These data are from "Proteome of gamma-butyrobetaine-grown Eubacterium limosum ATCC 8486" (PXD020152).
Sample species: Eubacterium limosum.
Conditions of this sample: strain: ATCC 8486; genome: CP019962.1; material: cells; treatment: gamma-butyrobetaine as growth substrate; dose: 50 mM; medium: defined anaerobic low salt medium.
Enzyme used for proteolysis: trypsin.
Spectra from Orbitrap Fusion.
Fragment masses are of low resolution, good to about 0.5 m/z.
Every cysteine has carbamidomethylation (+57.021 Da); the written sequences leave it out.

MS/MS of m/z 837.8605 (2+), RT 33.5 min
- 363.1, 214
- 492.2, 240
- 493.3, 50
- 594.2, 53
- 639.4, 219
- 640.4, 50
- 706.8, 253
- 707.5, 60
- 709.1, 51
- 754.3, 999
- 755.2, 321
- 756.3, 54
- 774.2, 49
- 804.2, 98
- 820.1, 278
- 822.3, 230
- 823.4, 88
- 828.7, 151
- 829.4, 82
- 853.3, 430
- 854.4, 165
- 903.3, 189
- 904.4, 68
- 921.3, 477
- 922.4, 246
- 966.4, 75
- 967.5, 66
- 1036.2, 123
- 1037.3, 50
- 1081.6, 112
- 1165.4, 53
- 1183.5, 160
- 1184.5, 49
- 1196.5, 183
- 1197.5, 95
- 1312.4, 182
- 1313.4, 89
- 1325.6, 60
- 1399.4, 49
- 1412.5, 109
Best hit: DFSEDDLVDFESTR, 99%
Modifications: none
Formula: C71H103N17O30
Calculated monoisotopic mass: 1673.7057 Da
Precursor neutral mass: 1673.706 Da
Order not fixed by the main ion series: D1-F2, T13-R14
Assigned peaks:
- 363.1, 214 y3
- 492.2, 240 y4
- 493.3, 50 y4 isotope
- 594.2, 53 b5
- 639.4, 219 y5
- 640.4, 50 y5 isotope
- 706.8, 253 y12++
- 707.5, 60 none
- 709.1, 51 b6
- 754.3, 999 y6
- 755.2, 321 y6 isotope
- 756.3, 54 none
- 774.2, 49 none
- 804.2, 98 b7-H2O
- 820.1, 278 none
- 822.3, 230 b7
- 823.4, 88 b7 isotope
- 828.7, 151 precursor-H2O++
- 829.4, 82 none
- 853.3, 430 y7
- 854.4, 165 y7 isotope
- 903.3, 189 b8-H2O
- 904.4, 68 b8-H2O isotope
- 921.3, 477 b8
- 922.4, 246 b8 isotope
- 966.4, 75 y8
- 967.5, 66 none
- 1036.2, 123 b9
- 1037.3, 50 b9 isotope
- 1081.6, 112 y9
- 1165.4, 53 b10-H2O
- 1183.5, 160 b10
- 1184.5, 49 b10 isotope
- 1196.5, 183 y10
- 1197.5, 95 y10 isotope
- 1312.4, 182 b11
- 1313.4, 89 b11 isotope
- 1325.6, 60 y11
- 1399.4, 49 b12
- 1412.5, 109 y12